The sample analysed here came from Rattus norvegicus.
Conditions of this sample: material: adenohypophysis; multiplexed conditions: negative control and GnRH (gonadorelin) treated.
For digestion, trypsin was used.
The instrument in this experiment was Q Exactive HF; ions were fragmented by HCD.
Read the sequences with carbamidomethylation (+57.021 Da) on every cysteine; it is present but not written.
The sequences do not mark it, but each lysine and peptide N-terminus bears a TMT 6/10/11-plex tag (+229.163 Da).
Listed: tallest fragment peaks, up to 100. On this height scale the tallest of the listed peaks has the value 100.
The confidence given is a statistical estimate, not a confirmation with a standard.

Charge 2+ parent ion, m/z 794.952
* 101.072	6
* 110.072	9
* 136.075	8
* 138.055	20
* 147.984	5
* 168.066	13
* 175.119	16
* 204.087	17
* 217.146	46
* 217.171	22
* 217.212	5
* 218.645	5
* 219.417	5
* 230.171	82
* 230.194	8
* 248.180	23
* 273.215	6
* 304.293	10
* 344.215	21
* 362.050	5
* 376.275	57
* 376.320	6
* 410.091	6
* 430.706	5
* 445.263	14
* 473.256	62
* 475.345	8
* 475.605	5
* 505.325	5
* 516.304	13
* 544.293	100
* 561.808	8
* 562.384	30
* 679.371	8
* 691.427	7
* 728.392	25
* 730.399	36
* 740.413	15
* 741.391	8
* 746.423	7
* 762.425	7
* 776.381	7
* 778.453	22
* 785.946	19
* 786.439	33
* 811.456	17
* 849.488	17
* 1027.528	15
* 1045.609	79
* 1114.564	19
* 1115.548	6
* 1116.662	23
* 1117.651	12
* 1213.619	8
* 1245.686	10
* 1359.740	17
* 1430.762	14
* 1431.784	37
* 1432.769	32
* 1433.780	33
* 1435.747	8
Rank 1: NEAPVASESVK - 99%
Mods: only the fixed ones; Backbone bonds with an ion: 9 of 10; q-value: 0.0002; Source protein: Microtubule-associated protein 6 (Map6, Q63560); Residues: 802-812; Organism: Rattus norvegicus; Order not shown by the fragments: P4-V5
Identified fragments: 376.275 = y1, 475.345 = y2, 562.384 = y3, 691.427 = y4, 778.453 = y5, 849.488 = y6, 1045.609 = y8, 1116.662 = y9, 1245.686 = y10, 344.215 = b1, 473.256 = b2, 544.293 = b3, 740.413 = b5, 811.456 = b6, 1027.528 = b8, 1114.564 = b9, 1213.619 = b10, 445.263 = a2, 516.304 = a3, 785.946 = parent-18^2, 786.439 = parent-17^2, 230.171 = whole tag